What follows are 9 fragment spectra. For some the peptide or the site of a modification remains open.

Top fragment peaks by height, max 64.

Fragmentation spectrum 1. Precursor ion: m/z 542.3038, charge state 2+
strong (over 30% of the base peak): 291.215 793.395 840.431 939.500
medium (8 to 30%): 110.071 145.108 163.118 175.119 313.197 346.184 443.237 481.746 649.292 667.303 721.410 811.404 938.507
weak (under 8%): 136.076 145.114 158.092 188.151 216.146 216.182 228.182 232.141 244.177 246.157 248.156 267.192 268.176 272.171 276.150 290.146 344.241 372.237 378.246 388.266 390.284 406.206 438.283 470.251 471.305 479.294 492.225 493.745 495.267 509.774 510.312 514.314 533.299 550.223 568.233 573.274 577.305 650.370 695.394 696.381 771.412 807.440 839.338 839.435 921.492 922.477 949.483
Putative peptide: [iTRAQ4plex]-VGAVNADK[iTRAQ4plex] plus a sodium ion in place of a proton (+21.982 Da), site not determined
Reliability: 90%
Alternatives: n/a
Annotated peaks: 291.215 -> y(1), 840.431 -> y(7), 244.177 -> b(1), 372.237 -> b(3), 471.305 -> b(4), 793.395 -> b(7), 216.182 -> a(1), 344.241 -> a(3), 533.299 -> p-H2O++, 145.108 -> tag ion

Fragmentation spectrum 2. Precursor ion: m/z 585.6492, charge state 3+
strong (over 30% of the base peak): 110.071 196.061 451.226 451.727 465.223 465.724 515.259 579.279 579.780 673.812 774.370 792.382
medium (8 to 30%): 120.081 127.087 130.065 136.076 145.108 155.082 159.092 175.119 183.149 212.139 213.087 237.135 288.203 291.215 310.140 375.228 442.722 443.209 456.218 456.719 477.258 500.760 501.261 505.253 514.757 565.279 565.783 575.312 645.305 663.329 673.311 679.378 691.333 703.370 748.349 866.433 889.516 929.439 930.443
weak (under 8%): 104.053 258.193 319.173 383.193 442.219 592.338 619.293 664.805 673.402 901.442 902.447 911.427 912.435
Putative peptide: unidentified

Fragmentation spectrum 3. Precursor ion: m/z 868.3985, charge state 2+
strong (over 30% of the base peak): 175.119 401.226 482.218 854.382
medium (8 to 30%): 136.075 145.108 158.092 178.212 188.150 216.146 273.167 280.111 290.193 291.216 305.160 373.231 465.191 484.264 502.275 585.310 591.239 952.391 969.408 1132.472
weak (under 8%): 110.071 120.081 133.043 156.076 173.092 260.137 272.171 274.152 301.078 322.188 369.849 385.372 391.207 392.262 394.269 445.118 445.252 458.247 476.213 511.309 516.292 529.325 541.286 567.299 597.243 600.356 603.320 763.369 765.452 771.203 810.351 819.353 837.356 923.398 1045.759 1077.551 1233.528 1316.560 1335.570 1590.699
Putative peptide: [iTRAQ4plex]-AGQTTYN[Deamidated]GVTDC[Carbamidomethyl]FR picked at isotope +1
Reliability: 90%
Alternatives: n/a
Mods: an iTRAQ 4-plex tag on the N-terminus, deamidation on N7 and carbamidomethylation on C12
Chemical formula: C70[13C]3H111N20[15N]O26S
Annotated peaks: 175.119 -> y(1), 322.188 -> y(2), 482.218 -> y(3), 597.243 -> y(4), 854.382 -> y(7), 969.408 -> y(8), 1132.472 -> y(9), 1233.528 -> y(10), 216.146 -> b(1), 273.167 -> b(2), 401.226 -> b(3), 502.275 -> b(4), 603.320 -> b(5), 158.092 -> y(1)-NH3, 305.160 -> y(2)-NH3, 465.191 -> y(3)-NH3, 837.356 -> y(7)-NH3, 952.391 -> y(8)-NH3, 1316.560 -> y(11)-H2O, 484.264 -> b(4)-H2O, 585.310 -> b(5)-H2O, 188.150 -> a(1), 373.231 -> a(3), 120.081 -> immonium F, 133.043 -> immonium C(cam), 136.075 -> immonium Y, 145.108 -> tag ion

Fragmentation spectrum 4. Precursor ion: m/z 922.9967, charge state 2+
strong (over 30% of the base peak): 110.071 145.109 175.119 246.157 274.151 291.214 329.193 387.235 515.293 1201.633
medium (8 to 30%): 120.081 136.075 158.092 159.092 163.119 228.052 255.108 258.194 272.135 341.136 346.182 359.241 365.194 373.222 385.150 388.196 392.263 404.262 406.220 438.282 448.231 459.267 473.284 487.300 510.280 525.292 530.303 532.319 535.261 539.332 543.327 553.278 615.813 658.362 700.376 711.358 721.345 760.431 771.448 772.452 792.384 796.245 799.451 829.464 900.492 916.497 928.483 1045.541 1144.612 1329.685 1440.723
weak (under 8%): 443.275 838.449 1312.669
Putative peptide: [iTRAQ4plex]-EIQQGVESWIALGNR picked at isotope +1
Reliability: 99%
Alternatives: n/a
Mods: an iTRAQ 4-plex tag on the N-terminus
Chemical formula: C78[13C]3H130N23[15N]O25
Annotated peaks: 175.119 -> y(1), 346.182 -> y(3), 459.267 -> y(4), 530.303 -> y(5), 829.464 -> y(7), 916.497 -> y(8), 1045.541 -> y(9), 1144.612 -> y(10), 1201.633 -> y(11), 1329.685 -> y(12), 274.151 -> b(1), 387.235 -> b(2), 515.293 -> b(3), 700.376 -> b(5), 928.483 -> b(7), 158.092 -> y(1)-NH3, 272.135 -> y(2)-NH3, 1312.669 -> y(12)-NH3, 1440.723 -> y(13)-NH3, 246.157 -> a(1), 359.241 -> a(2), 487.300 -> a(3), 900.492 -> a(7), 159.092 -> immonium W, 145.109 -> tag ion

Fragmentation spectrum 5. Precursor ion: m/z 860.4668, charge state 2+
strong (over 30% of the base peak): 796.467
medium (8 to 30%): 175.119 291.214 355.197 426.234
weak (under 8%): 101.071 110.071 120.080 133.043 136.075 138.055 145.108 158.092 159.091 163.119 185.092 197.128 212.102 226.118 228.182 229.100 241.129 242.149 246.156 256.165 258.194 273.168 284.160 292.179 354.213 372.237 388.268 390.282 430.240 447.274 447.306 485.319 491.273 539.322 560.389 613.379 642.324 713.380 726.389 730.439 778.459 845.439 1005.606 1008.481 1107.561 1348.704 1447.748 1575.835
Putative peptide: [iTRAQ4plex]-QVLQVFEQYQK[iTRAQ4plex] plus a sodium ion in place of a proton (+21.982 Da), site not determined
Reliability: 40%
Alternatives: n/a
Annotated peaks: 291.214 -> y(1), 1008.481 -> y(6), 1107.561 -> y(7), 1348.704 -> y(9), 1447.748 -> y(10), 273.168 -> b(1), 372.237 -> b(2), 485.319 -> b(3), 613.379 -> b(4), 101.071 -> immonium Q, 120.080 -> immonium F, 136.075 -> immonium Y, 145.108 -> tag ion

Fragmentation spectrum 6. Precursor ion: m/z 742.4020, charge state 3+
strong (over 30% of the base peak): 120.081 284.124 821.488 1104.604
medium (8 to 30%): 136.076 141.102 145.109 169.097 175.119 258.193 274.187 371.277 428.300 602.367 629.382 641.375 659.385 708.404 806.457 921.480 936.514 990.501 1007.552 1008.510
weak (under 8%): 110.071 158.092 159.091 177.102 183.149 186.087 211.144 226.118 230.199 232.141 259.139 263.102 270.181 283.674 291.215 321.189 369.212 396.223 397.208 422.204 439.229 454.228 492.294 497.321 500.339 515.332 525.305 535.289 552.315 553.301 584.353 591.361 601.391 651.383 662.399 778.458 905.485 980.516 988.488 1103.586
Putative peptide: [iTRAQ4plex]-IIGSSGFDSIPADLGVLYTR
Reliability: 99%
Alternatives: n/a
Mods: an iTRAQ 4-plex tag on the N-terminus
Chemical formula: C98[13C]3H161N24[15N]O31
Annotated peaks: 175.119 -> y(1), 439.229 -> y(3), 552.315 -> y(4), 651.383 -> y(5), 708.404 -> y(6), 821.488 -> y(7), 936.514 -> y(8), 1007.552 -> y(9), 1104.604 -> y(10), 258.193 -> b(1), 371.277 -> b(2), 428.300 -> b(3), 515.332 -> b(4), 602.367 -> b(5), 659.385 -> b(6), 806.457 -> b(7), 921.480 -> b(8), 1008.510 -> b(9), 158.092 -> y(1)-NH3, 259.139 -> y(2)-NH3, 422.204 -> y(3)-NH3, 535.289 -> y(4)-NH3, 497.321 -> b(4)-H2O, 584.353 -> b(5)-H2O, 641.375 -> b(6)-H2O, 990.501 -> b(9)-H2O, 1103.586 -> b(10)-H2O, 230.199 -> a(1), 778.458 -> a(7), 980.516 -> a(9), 141.102 -> internal PA-CO, 169.097 -> internal PA, 183.149 -> internal IP-CO, 211.144 -> internal IP, 263.102 -> internal FD, 270.181 -> internal LGV, 284.124 -> internal PAD, 369.212 -> internal SIPA, 397.208 -> internal IPAD, 454.228 -> internal PADLG, 553.301 -> internal PADLGV, 120.081 -> immonium F, 136.076 -> immonium Y, 145.109 -> tag ion

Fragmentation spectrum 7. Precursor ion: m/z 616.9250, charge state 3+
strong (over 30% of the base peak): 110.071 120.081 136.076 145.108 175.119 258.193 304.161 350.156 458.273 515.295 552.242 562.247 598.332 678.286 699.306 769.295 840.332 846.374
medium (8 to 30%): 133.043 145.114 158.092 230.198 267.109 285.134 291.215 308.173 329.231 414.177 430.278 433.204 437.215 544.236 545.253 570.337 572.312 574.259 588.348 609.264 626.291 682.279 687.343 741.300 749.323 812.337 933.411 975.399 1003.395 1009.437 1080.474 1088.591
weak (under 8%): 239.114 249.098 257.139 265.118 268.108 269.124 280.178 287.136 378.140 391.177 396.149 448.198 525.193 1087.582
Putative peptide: [iTRAQ4plex]-YEN[Deamidated]GC[Carbamidomethyl]AYFHEEER
Reliability: 99%
Alternatives: n/a
Mods: an iTRAQ 4-plex tag on the N-terminus, deamidation on N3 and carbamidomethylation on C5
Chemical formula: C77[13C]3H109N20[15N]O28S
Annotated peaks: 175.119 -> y(1), 304.161 -> y(2), 433.204 -> y(3), 562.247 -> y(4), 699.306 -> y(5), 350.156 -> y(5)++, 846.374 -> y(6), 1009.437 -> y(7), 1080.474 -> y(8), 308.173 -> b(1), 437.215 -> b(2), 552.242 -> b(3), 609.264 -> b(4), 769.295 -> b(5), 840.332 -> b(6), 1003.395 -> b(7), 158.092 -> y(1)-NH3, 287.136 -> y(2)-NH3, 544.236 -> y(4)-H2O, 682.279 -> y(5)-NH3, 280.178 -> a(1), 741.300 -> a(5), 812.337 -> a(6), 975.399 -> a(7), 239.114 -> internal HE-CO, 249.098 -> internal HE-H2O, 257.139 -> internal FH-CO, 267.109 -> internal HE, 285.134 -> internal FH, 378.140 -> internal HEE-H2O, 396.149 -> internal HEE, 414.177 -> internal FHE, 448.198 -> internal YFH, 525.193 -> internal HEEE, 110.071 -> immonium H, 120.081 -> immonium F, 133.043 -> immonium C(cam), 136.076 -> immonium Y, 145.108 -> tag ion

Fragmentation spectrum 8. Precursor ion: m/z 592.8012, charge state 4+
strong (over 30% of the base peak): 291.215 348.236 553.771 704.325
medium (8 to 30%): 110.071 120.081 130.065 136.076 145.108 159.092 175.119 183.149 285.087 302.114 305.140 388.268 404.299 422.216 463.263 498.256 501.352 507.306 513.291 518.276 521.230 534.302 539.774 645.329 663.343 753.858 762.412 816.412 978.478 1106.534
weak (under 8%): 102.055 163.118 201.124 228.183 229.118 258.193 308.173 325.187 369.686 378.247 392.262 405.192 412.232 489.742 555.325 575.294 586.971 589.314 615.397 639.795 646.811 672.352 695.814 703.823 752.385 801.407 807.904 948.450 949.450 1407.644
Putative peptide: [iTRAQ4plex]-RPDFSSSGQWDVVVEADGK[iTRAQ4plex] picked at isotope +1
Reliability: 99%
Alternatives: n/a
Mods: an iTRAQ 4-plex tag on the N-terminus and an iTRAQ 4-plex tag on K19
Chemical formula: C98[13C]6H159N27[15N]2O34
Annotated peaks: 291.215 -> y(1), 348.236 -> y(2), 463.263 -> y(3), 534.302 -> y(4), 663.343 -> y(5), 762.412 -> y(6), 513.291 -> b(3), 978.478 -> b(8), 489.742 -> b(8)++, 1106.534 -> b(9), 553.771 -> b(9)++, 646.811 -> b(10)++, 1407.644 -> b(11), 704.325 -> b(11)++, 753.858 -> b(12)++, 645.329 -> y(5)-H2O, 816.412 -> b(6)-H2O, 695.814 -> b(11)-NH3++, 201.124 -> internal VE-CO, 229.118 -> internal VE, 302.114 -> internal WD, 102.055 -> immonium E, 120.081 -> immonium F, 159.092 -> immonium W, 145.108 -> tag ion

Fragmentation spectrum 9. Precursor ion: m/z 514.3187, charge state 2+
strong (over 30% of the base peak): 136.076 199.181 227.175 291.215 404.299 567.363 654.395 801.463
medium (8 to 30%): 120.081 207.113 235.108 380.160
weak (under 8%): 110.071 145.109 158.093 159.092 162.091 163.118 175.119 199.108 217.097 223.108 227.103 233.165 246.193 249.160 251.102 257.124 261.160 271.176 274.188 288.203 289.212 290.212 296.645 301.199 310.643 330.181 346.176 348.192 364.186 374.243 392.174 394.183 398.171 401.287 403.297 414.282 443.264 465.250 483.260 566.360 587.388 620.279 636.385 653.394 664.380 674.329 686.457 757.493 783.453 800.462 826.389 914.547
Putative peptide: IIFSYIK[iTRAQ4plex]
Reliability: 99%
Alternatives: n/a
Mods: an iTRAQ 4-plex tag on K7
Chemical formula: C49[13C]3H82N9[15N]O11
Annotated peaks: 291.215 -> y(1), 404.299 -> y(2), 567.363 -> y(3), 654.395 -> y(4), 801.463 -> y(5), 914.547 -> y(6), 227.175 -> b(2), 374.243 -> b(3), 274.188 -> y(1)-NH3, 636.385 -> y(4)-H2O, 783.453 -> y(5)-H2O, 443.264 -> b(4)-H2O, 199.181 -> a(2), 207.113 -> internal FS-CO, 217.097 -> internal FS-H2O, 223.108 -> internal SY-CO, 233.165 -> internal IF-CO, 235.108 -> internal FS, 251.102 -> internal SY, 261.160 -> internal IF, 330.181 -> internal IFS-H2O, 346.176 -> internal SYI-H2O, 348.192 -> internal IFS, 364.186 -> internal SYI, 380.160 -> internal FSY-H2O, 398.171 -> internal FSY, 120.081 -> immonium F, 136.076 -> immonium Y, 145.109 -> tag ion

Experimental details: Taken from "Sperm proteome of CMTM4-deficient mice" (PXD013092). Species: Mus musculus. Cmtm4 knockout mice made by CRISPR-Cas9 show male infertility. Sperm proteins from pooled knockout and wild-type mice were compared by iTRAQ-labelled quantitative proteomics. Sample conditions: material: sperm; itraq mix: Cmtm4 knockout and wild type. The peptides result from digestion with trypsin. Spectra were acquired on Q Exactive.